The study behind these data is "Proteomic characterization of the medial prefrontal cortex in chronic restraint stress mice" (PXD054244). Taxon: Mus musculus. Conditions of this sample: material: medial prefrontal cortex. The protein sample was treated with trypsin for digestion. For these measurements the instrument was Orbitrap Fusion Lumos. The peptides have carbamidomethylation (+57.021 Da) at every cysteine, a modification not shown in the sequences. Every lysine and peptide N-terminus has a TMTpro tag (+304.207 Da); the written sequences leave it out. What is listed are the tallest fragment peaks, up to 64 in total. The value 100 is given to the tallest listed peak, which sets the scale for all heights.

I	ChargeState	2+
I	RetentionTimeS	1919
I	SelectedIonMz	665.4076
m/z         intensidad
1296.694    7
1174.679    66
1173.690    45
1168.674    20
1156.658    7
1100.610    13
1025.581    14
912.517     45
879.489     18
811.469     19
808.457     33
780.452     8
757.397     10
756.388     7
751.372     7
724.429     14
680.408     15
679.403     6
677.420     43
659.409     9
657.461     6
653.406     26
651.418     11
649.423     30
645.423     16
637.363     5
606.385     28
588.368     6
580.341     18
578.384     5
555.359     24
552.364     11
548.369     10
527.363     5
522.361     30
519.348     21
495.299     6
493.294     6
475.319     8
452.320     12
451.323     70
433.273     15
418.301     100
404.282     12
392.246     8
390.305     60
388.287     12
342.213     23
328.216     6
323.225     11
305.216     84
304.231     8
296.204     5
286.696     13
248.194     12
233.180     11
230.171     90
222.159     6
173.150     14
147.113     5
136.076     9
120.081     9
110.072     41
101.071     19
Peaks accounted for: 451.323 y1 +K, 522.361 y2 +A, 653.406 y3 +M, 724.429 y4 +A, 811.469 y5 +S, 912.517 y6 +T, 418.301 b1 +I, 519.348 b2 +T, 606.385 b3 +S, 677.420 b4 +A, 808.457 b5 +M, 879.489 b6 +A, 588.368 b3-H2O, 659.409 b4-H2O, 390.305 a1, 578.384 a3, 649.423 a4, 305.216 whole tag
Shortlist: {"ITSAMAK": "very high, 99%"}
Molecular formula: C46[13C]14H106N10[15N]4O16S
Theoretical neutral mass: 1328.7983 Da
Mass error: +1.8 ppm
Share of listed intensity explained: 48%
Cleavages seen: 6 of 6
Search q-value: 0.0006
Protein: Intermembrane lipid transfer protein VPS13A (Vps13a, Q5H8C4)
Species: Mus musculus
Residues whose order the peaks leave open: none